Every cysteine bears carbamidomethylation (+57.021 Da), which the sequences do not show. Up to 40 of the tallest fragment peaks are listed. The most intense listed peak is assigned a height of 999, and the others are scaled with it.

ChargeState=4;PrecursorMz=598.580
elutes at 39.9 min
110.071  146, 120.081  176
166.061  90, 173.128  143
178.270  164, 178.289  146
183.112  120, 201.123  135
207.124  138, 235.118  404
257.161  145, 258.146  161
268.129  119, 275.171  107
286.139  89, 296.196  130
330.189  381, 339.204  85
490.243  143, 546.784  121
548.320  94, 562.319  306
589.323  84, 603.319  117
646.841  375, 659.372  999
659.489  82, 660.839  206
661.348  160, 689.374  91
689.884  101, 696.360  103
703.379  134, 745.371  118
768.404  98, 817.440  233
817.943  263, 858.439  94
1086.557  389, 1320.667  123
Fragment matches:
y2	275.171
y5	562.319
y6	659.372
y6²⁺	330.189
b2	201.123
b5	548.320
b12²⁺	646.841
b13²⁺	703.379
b15²⁺	817.440
y2-H2O	257.161
y2-NH3	258.146
b2-H2O	183.112
b3-H2O	296.196
a2	173.128
int PH-CO	207.124
int PH	235.118
int PST-H2O	268.129
int PST	286.139
int PHPNLH	696.360
immonium H	110.071
b15²⁺+i	817.943
Suggested sequence: VTLPHPNLHGPEILDVPSTVQK (highly likely)
Mods: none
Chemical formula: C108H175N29O32
Theoretical neutral mass: 2390.2958 Da
Backbone bonds with an ion: 8 of 21
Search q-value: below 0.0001
From protein: Fibronectin (FN1, P02751)
Precursor neutral mass: 2390.291 Da
Specificity: one end was not made by the enzyme
Order not shown by the fragments: V1-T2, L3-H5, P6-E12, L14-D15, S18-V20, Q21-K22

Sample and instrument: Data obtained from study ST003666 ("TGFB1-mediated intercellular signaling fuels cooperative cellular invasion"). Organism(s): Homo sapiens. The enzyme used for digestion was trypsin. Acquisition: HCD on Thermo Orbitrap Fusion Lumos Tribrid.